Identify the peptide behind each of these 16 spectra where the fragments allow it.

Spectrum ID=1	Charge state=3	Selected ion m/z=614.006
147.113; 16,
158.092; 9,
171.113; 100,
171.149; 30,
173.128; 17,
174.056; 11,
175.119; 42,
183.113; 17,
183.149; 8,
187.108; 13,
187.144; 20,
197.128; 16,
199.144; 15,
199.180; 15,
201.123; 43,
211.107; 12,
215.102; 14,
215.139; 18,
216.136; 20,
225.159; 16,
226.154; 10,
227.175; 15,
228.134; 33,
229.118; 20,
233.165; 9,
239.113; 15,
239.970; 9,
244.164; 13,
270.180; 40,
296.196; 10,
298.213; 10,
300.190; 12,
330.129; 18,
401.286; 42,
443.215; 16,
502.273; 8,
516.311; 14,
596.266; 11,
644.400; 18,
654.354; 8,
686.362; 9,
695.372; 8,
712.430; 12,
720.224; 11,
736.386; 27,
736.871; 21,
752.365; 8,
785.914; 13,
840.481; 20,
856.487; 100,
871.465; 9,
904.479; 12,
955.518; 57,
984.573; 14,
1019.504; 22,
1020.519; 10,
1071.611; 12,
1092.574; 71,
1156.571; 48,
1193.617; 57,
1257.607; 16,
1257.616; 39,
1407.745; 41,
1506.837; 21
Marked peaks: y1 +R = 175.119 | y3 +LL = 401.286 | y4 +D = 516.311 | y7 +QM[Oxidation]I = 904.479 | y8 +D = 1019.504 | y9 +H = 1156.571 | y10 +T = 1257.616 | y12^2 +TL = 736.386 | y13^2 +V = 785.914 | b2 +VA = 171.113 | b3 +V = 270.180 | y1-NH3 = 158.092 | y6-CH4SO = 712.430 | y8-CH4SO = 955.518 | y9-CH4SO = 1092.574 | y10-CH4SO = 1193.617 | y12-CH4SO = 1407.745 | internal VVT = 300.190
Top hit: VAVVTLTHDQM[Oxidation]IDLLR
Certainty: firm
Competing matches: nothing close
Mods: oxidation on M11 | Molecular formula: C80H138N22O25S | Bonds covered: 10 of 15 | Species: Homo sapiens | Precursor neutral mass: 1838.996 Da

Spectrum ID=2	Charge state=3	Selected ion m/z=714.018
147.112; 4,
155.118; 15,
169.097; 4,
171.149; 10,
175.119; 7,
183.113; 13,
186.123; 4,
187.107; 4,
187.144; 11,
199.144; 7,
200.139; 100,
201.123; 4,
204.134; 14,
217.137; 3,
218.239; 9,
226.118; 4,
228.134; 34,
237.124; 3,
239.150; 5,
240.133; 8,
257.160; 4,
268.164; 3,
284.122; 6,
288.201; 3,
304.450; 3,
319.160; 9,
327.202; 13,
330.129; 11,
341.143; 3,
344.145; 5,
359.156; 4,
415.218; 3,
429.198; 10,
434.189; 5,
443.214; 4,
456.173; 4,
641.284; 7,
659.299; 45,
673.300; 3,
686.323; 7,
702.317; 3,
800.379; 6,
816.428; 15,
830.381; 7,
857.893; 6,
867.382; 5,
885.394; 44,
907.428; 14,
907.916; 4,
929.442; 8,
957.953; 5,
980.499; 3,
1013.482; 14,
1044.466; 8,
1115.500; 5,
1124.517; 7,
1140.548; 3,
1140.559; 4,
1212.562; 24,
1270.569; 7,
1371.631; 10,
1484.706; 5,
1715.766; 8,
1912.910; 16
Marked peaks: y1 +K = 147.112 | y2 +G = 204.134 | y3 +D = 319.160 | y4 +D = 434.189 | y6 +PQ = 659.299 | y8 +PE = 885.394 | y9 +K = 1013.482 | y12 +TEQ = 1371.631 | y12^2 = 686.323 | y13 +I = 1484.706 | y14^2 +D = 800.379 | y15^2 +D = 857.893 | y16^2 +V = 907.428 | y17 +V = 1912.910 | b2 +NI = 228.134 | b3 +V = 327.202 | y2-H2O = 186.123 | y2-NH3 = 187.107 | y6-H2O = 641.284 | y8-H2O = 867.382 | y10-NH3 = 1124.517 | a2 = 200.139 | internal VV-CO = 171.149 | internal VV = 199.144 | internal PQ = 226.118 | internal QK = 257.160 | internal VDD = 330.129 | internal PQD = 341.143 | internal DDI = 344.145 | internal TEQ = 359.156 | internal VVDD = 429.198 | internal VDDI = 443.214 | internal PQDD = 456.173
Top hit: NIVVDDITEQKPEPQDDGK
Certainty: firm
Competing matches: nothing close
Mods: none | Molecular formula: C90H146N24O36 | Bonds covered: 13 of 18 | Species: Homo sapiens | Precursor neutral mass: 2139.032 Da

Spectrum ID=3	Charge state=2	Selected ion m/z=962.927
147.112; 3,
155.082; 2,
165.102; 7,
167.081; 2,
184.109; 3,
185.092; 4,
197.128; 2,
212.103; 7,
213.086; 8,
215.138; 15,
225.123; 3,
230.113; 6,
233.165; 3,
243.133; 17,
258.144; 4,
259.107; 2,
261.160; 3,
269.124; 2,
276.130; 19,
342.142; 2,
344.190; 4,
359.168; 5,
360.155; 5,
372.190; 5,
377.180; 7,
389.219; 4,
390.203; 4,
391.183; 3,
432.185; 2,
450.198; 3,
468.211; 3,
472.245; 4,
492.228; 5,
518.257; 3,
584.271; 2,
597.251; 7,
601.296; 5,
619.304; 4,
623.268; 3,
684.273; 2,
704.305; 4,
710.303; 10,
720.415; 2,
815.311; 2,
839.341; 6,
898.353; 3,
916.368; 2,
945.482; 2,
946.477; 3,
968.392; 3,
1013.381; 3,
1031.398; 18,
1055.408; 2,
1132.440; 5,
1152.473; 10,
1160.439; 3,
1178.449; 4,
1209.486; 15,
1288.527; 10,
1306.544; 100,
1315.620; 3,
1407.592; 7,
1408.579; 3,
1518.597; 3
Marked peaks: y1 +K = 147.112 | y3 +DE = 391.183 | y4 +T = 492.228 | y5 +M = 623.268 | y6 +S = 710.303 | y7 +E = 839.341 | y8 +E = 968.392 | y9 +S = 1055.408 | y10 +P = 1152.473 | y11 +G = 1209.486 | y12 +P = 1306.544 | y13 +T = 1407.592 | y13^2 = 704.305 | b2 +EL = 243.133 | b3 +F = 390.203 | b4 +Q = 518.257 | b5 +T = 619.304 | y2-H2O = 258.144 | y12-H2O = 1288.527 | y14-NH3 = 1518.597 | b2-H2O = 225.123 | b3-H2O = 372.190 | b5-H2O = 601.296 | a2 = 215.138 | internal PG = 155.082 | internal PS-H2O = 167.081 | internal PS = 185.092 | internal QT-H2O = 212.103 | internal QT = 230.113 | internal LF-CO = 233.165 | internal LF = 261.160 | internal FQT-H2O = 359.168 | internal FQT = 377.180 | internal LFQ = 389.219 | internal PGPSE = 468.211 | internal PGPSEE = 597.251
Top hit: ELFQTPGPSEESMTDEK
Certainty: firm
Competing matches: nothing close
Mods: none | Molecular formula: C81H125N19O33S | Bonds covered: 14 of 16 | Species: Homo sapiens | Precursor neutral mass: 1923.839 Da

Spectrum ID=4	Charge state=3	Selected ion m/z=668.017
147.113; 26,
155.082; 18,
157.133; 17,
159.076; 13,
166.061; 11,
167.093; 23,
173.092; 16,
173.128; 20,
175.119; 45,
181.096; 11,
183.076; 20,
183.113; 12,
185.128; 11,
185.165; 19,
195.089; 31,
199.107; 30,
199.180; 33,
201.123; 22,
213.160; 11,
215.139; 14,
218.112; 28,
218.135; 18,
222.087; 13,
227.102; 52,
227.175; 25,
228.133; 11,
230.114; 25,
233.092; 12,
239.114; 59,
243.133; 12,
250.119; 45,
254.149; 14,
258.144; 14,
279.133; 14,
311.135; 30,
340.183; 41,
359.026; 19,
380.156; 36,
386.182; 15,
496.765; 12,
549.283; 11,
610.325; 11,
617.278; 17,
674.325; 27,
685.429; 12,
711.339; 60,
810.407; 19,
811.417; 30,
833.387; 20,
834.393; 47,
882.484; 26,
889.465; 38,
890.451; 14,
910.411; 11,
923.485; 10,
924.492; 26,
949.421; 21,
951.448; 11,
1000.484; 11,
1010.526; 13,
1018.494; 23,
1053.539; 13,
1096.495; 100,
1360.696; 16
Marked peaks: y1 +R = 175.119 | b2 +QT = 230.114 | b15 = 1360.696 | y9-H2O = 924.492 | b10-NH3 = 833.387
Top hit: QTSGPAGPPGLPATQDPAALR
Certainty: tentative
Competing matches: nothing close
Precursor neutral mass: 2001.029 Da

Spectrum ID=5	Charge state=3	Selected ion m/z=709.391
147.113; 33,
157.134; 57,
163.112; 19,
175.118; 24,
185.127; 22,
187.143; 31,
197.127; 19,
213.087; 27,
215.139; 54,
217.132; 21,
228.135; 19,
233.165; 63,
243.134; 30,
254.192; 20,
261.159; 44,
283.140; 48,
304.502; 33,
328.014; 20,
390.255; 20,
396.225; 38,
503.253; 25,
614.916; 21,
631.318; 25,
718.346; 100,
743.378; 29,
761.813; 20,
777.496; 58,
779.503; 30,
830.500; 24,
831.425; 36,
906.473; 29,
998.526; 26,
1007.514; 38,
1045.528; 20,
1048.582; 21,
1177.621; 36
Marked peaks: y1 +K = 147.113 | y3 +GG = 261.159 | y5 +NQ = 503.253 | y6 +Q = 631.318 | y7 +S = 718.346 | y8 +L = 831.425 | b2 +AL = 185.127 | a2 = 157.134 | internal PGQ = 283.140 | internal LPGQ = 396.225
Top hit: ALPGQLKPFETLLSQNQGGK
Certainty: good
Competing matches: nothing close
Mods: none | Molecular formula: C95H156N26O29 | Bonds covered: 7 of 19 | Species: Homo sapiens | Precursor neutral mass: 2125.151 Da

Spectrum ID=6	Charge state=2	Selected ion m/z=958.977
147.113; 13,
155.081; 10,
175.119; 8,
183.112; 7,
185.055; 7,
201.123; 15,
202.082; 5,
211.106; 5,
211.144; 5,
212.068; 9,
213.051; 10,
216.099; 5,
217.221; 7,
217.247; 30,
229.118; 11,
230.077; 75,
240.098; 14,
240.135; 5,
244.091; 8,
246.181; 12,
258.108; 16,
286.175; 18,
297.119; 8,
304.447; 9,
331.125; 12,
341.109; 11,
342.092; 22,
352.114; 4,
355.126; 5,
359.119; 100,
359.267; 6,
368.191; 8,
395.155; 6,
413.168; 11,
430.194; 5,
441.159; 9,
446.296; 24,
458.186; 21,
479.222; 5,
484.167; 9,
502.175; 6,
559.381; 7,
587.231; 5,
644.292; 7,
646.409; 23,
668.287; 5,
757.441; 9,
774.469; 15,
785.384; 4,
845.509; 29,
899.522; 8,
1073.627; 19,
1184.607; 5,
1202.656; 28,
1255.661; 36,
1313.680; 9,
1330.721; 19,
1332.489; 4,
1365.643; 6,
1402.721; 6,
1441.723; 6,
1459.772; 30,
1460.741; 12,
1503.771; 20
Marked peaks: y1 +K = 147.113 | y2 +V = 246.181 | y3 +L = 359.267 | y4 +S = 446.296 | y5 +L = 559.381 | y6 +S = 646.409 | y7 +Q = 774.469 | y8 +A = 845.509 | y10 +DL = 1073.627 | y11 +E = 1202.656 | y12 +Q = 1330.721 | y13 +E = 1459.772 | b2 +DN = 230.077 | b3 +E = 359.119 | b4 +V = 458.186 | b5 +E = 587.231 | y7-NH3 = 757.441 | y12-NH3 = 1313.680 | b2-H2O = 212.068 | b2-NH3 = 213.051 | b3-H2O = 341.109 | b3-NH3 = 342.092 | b4-NH3 = 441.159 | a2 = 202.082 | a3 = 331.125 | a4 = 430.194 | internal SL-H2O = 183.112 | internal SL = 201.123 | internal EV-H2O = 211.106 | internal QS = 216.099 | internal EV = 229.118 | internal EQ-H2O = 240.098 | internal NE = 244.091 | internal EQ = 258.108 | internal EQED = 502.175
Top hit: DNEVEQEDLAQSLSLVK
Certainty: firm
Competing matches: nothing close
Mods: none | Molecular formula: C80H133N21O33 | Bonds covered: 14 of 16 | Species: Homo sapiens | Precursor neutral mass: 1915.939 Da

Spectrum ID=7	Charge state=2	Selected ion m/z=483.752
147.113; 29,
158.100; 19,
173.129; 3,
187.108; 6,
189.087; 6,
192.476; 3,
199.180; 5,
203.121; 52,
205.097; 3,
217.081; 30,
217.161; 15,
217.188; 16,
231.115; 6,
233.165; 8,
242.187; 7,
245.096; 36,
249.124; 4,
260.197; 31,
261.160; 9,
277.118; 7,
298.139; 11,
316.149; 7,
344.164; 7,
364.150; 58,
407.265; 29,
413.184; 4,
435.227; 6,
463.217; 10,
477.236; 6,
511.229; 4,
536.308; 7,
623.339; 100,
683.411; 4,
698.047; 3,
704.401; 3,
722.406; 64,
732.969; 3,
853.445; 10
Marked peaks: y1 +K = 147.113 | y2 +L = 260.197 | y3 +F = 407.265 | y4 +E = 536.308 | y5 +S = 623.339 | y6 +V = 722.406 | y7 +M = 853.445 | b2 +[Acetyl]-AM = 245.096 | b3 +V = 344.164 | y2-H2O = 242.187 | y6-H2O = 704.401 | b4-H2O = 413.184 | internal VS = 187.108 | internal SE-CO = 189.087 | internal MV-CO = 203.121 | internal SE = 217.081 | internal MV = 231.115 | internal FL-CO = 233.165 | internal EF-CO = 249.124 | internal FL = 261.160 | internal EF = 277.118 | internal VSE-H2O = 298.139 | internal VSE = 316.149 | internal SEF = 364.150 | internal VSEF = 463.217 | internal SEFL = 477.236
Top hit: [Acetyl]-AMVSEFLK
Certainty: firm
Competing matches: nothing close
Mods: acetylation on the N-terminus | Molecular formula: C44H71N9O13S | Bonds covered: 7 of 7 | Species: Homo sapiens | Precursor neutral mass: 965.489 Da

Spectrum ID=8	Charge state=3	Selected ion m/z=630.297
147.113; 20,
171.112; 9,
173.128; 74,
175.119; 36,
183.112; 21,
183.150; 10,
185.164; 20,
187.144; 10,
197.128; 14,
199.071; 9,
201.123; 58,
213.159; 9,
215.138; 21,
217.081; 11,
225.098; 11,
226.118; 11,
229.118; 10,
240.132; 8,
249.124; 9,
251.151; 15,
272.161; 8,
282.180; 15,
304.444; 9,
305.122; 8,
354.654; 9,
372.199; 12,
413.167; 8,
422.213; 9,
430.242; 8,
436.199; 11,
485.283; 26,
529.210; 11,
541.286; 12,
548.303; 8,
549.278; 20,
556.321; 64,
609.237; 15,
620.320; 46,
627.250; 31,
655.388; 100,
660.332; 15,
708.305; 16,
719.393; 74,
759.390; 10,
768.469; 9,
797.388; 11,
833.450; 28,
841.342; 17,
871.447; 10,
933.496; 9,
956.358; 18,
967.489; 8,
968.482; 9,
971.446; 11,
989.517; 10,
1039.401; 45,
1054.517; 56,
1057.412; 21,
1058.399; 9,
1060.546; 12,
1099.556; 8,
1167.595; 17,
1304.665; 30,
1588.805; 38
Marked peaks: y1 +R = 175.119 | y3 +NM[Oxidation] = 436.199 | y4 +L = 549.278 | y5 +A = 620.320 | y6 +V = 719.393 | b2 +HS = 225.098 | b6 = 627.250 | b8 +VD = 841.342 | b9 +D = 956.358 | b10 +T = 1057.412 | b10^2 = 529.210 | y3-CH4SO = 372.199 | y4-CH4SO = 485.283 | y5-CH4SO = 556.321 | y6-CH4SO = 655.388 | y7-CH4SO = 768.469 | b6-H2O = 609.237 | b6-H2O^2 = 305.122 | b7-H2O = 708.305 | b7-H2O^2 = 354.654 | b10-H2O = 1039.401
Top hit: HSNSNSVDDTIVALNM[Oxidation]R
Certainty: firm
Competing matches: nothing close
Mods: oxidation on M16 | Molecular formula: C75H125N25O30S | Bonds covered: 10 of 16 | Species: Homo sapiens | Precursor neutral mass: 1887.869 Da

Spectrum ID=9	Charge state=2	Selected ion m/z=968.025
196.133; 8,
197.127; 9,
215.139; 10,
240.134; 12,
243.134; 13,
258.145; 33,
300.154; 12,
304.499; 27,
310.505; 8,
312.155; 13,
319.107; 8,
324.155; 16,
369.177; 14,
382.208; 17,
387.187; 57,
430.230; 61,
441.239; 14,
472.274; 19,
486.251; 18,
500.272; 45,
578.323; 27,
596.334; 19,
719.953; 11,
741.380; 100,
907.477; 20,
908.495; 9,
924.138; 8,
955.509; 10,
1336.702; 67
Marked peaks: b2 +LE = 243.134 | b3 +G = 300.154 | b4 +S = 387.187 | b5 +L = 500.272 | b4-H2O = 369.177 | a2 = 215.139 | a5 = 472.274 | internal GSL-H2O = 240.134 | internal GSL = 258.145 | internal SLQT = 430.230
Top hit: LEGSLQTHFLLSSLHPR
Certainty: good
Competing matches: nothing close
Mods: none | Molecular formula: C87H139N25O25 | Bonds covered: 4 of 16 | Species: Homo sapiens | Precursor neutral mass: 1934.035 Da

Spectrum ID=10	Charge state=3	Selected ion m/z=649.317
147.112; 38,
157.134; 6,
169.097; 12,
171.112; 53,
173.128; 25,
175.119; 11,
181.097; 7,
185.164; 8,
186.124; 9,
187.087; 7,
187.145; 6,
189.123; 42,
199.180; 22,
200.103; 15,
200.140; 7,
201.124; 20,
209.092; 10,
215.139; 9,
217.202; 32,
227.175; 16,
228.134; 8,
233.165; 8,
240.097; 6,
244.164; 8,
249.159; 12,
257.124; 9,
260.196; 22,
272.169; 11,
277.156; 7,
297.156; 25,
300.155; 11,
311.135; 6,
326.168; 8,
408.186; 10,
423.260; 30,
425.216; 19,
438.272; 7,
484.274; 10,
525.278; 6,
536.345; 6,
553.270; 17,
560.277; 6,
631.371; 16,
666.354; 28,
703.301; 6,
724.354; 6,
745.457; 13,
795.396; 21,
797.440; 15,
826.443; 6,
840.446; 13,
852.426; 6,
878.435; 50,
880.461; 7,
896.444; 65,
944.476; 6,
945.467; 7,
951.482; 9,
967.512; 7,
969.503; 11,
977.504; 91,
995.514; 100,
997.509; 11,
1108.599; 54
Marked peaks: y1 +K = 147.112 | y2 +I = 260.196 | y3 +Y = 423.260 | y4 +I = 536.345 | b2 +AV = 171.112 | b3 +E = 300.155 | b7 = 724.354 | y8-CH4SO = 995.514
Top hit: AVEPAQQYDM[Oxidation]FNIYIK
Certainty: firm
Competing matches: nothing close
Mods: oxidation on M10 | Molecular formula: C89H132N20O27S | Bonds covered: 7 of 15 | Species: Homo sapiens | Precursor neutral mass: 1944.929 Da

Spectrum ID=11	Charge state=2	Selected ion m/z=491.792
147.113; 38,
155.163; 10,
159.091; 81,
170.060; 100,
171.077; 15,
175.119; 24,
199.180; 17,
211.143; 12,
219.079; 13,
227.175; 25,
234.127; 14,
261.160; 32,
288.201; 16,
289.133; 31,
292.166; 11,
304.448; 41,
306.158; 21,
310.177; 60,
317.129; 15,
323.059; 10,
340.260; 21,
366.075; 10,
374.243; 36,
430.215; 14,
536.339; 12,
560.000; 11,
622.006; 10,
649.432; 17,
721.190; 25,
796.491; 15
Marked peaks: y1 +K = 147.113 | y2 +Y = 310.177 | y4 +LI = 536.339 | y5 +L = 649.432 | y6 +F = 796.491 | y2-H2O = 292.166 | a2 = 306.158 | internal LLI = 340.260 | internal FLL = 374.243 | immonium W = 159.091
Top hit: WFLLIYK
Certainty: firm
Competing matches: nothing close
Mods: none | Molecular formula: C53H75N9O9 | Bonds covered: 5 of 6 | Precursor neutral mass: 981.569 Da

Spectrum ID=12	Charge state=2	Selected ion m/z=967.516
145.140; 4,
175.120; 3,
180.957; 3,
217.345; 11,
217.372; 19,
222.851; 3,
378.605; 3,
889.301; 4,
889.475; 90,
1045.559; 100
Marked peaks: y1 +R = 175.120 | y8 = 889.475 | b9 = 1045.559
Top hit: VLM[Oxidation]KEM[Oxidation]APLGATRESLR
Certainty: tentative
Competing matches: nothing close
Precursor neutral mass: 1933.017 Da

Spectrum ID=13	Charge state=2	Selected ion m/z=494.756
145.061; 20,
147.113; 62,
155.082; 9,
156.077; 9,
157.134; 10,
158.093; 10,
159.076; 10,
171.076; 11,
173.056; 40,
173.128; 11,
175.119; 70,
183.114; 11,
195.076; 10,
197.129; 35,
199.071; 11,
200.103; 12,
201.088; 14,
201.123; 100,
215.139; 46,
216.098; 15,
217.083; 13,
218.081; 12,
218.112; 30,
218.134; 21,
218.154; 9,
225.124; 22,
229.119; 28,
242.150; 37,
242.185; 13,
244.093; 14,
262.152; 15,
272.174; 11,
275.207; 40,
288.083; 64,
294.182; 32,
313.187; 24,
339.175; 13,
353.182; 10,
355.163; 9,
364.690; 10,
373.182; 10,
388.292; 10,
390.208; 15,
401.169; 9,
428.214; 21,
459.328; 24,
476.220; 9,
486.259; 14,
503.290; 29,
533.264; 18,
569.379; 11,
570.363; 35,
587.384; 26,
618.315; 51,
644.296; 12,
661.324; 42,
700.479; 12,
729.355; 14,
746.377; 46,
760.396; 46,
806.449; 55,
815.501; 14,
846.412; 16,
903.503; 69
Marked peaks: y1 +R = 175.119 | y2 +S = 262.152 | y3 +Q = 390.208 | y4 +L = 503.290 | y5 +D = 618.315 | y6 +Q = 746.377 | y1-NH3 = 158.093 | y3-NH3 = 373.182 | y4-NH3 = 486.259 | y6-NH3 = 729.355 | y6-H2O^2 = 364.690 | b2-H2O = 225.124 | b3-H2O = 353.182 | a2 = 215.139
Top hit: EIQDLQSR
Certainty: tentative
Competing matches: ELQDIQSR (tentative)
Precursor neutral mass: 987.497 Da

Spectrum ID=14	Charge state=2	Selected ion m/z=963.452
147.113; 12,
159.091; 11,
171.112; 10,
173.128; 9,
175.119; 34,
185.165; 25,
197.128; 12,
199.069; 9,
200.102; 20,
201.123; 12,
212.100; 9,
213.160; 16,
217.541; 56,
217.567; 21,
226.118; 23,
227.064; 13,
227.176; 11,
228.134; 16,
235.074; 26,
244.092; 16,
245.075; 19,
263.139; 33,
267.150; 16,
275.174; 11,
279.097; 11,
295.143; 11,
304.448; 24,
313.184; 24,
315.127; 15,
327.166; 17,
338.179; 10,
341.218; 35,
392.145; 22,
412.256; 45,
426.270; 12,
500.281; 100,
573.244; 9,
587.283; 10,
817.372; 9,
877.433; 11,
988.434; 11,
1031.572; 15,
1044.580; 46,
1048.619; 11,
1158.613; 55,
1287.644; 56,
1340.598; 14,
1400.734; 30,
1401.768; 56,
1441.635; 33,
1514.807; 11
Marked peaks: y1 +K = 147.113 | y2 +Q = 275.174 | y4 +PQ = 500.281 | y7 +VYD = 877.433 | b2 +ED = 245.075 | b3 +F = 392.145 | b2-H2O = 227.064
Top hit: EDFFFYSLVYDPQQK
Certainty: good
Competing matches: nothing close
Mods: none | Molecular formula: C93H124N18O27 | Bonds covered: 6 of 14 | Species: Homo sapiens | Precursor neutral mass: 1924.889 Da

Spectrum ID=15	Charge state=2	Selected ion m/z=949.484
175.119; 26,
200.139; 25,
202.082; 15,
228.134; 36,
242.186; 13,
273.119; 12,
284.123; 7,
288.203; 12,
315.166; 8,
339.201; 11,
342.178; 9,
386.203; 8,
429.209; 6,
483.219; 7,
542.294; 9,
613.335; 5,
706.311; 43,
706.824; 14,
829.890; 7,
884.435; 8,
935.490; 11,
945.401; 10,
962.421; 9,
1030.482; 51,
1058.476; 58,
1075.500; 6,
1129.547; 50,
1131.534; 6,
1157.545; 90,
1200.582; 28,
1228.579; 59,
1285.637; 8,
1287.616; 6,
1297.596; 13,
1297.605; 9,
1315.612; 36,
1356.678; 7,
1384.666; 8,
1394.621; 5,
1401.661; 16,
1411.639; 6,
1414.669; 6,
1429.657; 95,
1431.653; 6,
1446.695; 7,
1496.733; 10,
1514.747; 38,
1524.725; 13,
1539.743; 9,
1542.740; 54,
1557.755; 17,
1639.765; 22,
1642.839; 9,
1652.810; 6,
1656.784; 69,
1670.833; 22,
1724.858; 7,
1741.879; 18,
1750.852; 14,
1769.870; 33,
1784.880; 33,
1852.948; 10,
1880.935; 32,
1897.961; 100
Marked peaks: y1 +R = 175.119 | y2 +L = 288.203 | y11 = 1429.657 | y12 +L = 1542.740 | y13 +K = 1670.833 | b2 +QV = 228.134 | y10-NH3 = 1297.605 | y11-H2O = 1411.639 | y11-NH3^2 = 706.824 | y12-H2O = 1524.725 | y13-H2O = 1652.810 | b3-NH3 = 339.201 | a2 = 200.139 | precursor = 1897.961
Top hit: QVKLDEQLMEMQHLR
Certainty: good
Competing matches: nothing close
Mods: none | Molecular formula: C80H136N24O25S2 | Bonds covered: 5 of 14 | Species: Homo sapiens | Precursor neutral mass: 1896.953 Da

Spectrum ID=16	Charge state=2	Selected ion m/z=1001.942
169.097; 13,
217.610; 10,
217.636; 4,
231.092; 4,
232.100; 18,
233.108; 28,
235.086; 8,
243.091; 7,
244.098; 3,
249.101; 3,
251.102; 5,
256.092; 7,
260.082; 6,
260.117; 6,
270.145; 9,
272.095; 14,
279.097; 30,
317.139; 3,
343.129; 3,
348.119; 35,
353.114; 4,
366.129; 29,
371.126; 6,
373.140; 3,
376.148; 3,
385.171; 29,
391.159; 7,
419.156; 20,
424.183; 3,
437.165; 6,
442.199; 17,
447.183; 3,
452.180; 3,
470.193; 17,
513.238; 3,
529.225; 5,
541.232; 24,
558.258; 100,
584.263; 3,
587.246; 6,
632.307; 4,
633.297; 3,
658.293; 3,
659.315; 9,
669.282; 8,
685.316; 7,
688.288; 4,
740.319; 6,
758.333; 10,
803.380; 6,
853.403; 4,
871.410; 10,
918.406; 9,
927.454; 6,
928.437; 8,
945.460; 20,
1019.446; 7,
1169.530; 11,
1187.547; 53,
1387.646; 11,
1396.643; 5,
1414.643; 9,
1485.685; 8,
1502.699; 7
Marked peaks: no ion series assigned
Top hit: no peptide assigned
Precursor neutral mass: 2001.869 Da

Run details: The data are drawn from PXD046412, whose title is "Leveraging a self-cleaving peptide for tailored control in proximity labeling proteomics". The sample is from Homo sapiens. The study tests a T2A self-cleaving peptide and a non-cleavable mutant as matched controls for TurboID proximity labeling, so that the protein of interest is present in both experimental and control setups. It is applied to find interactors of the glucocorticoid receptor and the SARS-CoV-2 nucleocapsid and NSP7 proteins in doxycycline-inducible human cells. Protease: trypsin. The experiment used Q Exactive HF as its mass spectrometer. Peaks come from MaxQuant's processed lists, in which most multiply charged fragments are given as 1+.